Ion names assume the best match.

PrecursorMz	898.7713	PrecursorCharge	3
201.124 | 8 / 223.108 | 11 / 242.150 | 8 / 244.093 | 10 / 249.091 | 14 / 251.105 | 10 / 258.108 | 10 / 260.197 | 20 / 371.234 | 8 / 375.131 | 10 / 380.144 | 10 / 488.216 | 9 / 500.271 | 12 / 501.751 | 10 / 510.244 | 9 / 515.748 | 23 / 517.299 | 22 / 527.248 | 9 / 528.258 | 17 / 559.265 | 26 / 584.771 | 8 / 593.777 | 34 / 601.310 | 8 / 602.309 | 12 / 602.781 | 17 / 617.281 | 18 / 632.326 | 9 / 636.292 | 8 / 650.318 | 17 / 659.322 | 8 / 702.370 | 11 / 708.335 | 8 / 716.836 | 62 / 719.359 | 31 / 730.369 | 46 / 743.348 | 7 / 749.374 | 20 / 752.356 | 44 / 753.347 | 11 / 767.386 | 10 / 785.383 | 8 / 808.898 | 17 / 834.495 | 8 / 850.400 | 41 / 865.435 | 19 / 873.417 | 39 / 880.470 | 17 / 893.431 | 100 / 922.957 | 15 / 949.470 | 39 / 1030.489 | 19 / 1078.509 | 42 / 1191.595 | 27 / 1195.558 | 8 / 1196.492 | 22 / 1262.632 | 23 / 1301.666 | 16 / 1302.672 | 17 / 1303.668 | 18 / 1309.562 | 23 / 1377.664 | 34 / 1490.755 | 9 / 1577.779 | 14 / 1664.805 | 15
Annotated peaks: 260.197 y2 | 517.299 y4 | 632.326 y5 | 719.359 y6 | 850.400 y7 | 949.470 y8 | 1078.509 y9 | 1191.595 y10 | 1262.632 y11 | 1377.664 y12 | 1490.755 y13 | 1577.779 y14 | 1664.805 y15 | 617.281 b5 | 730.369 b6 | 893.431 b7 | 1030.489 b8 | 515.748 b8²⁺ | 559.265 b9²⁺ | 602.781 b10²⁺ | 659.322 b11²⁺ | 716.836 b12²⁺ | 752.356 b13²⁺ | 808.898 b14²⁺ | 873.417 b15²⁺ | 922.957 b16²⁺ | 371.234 y3-H2O | 500.271 y4-NH3 | 593.777 b10-H2O²⁺ | 650.318 b11-H2O²⁺ | 743.348 b13-H2O²⁺ | 702.370 a6 | 865.435 a7 | 201.124 internal SI | 244.093 internal DQ | 258.108 internal QE
Peptide matches:
- RC(cam)TQALYHSSIDALEVMSDQELK [99%]
Calculated monoisotopic mass: 2693.2789 Da; Share of listed intensity explained: 73%; Measured neutral mass: 2693.292 Da; Order not shown by the fragments: R1-A5, Q20-E21, L22-K23

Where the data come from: The sample was sourced from Homo sapiens. Sample details: material: cell line; strain: OVCAR5. The protease used was trypsin. Spectra were acquired by HCD fragmentation.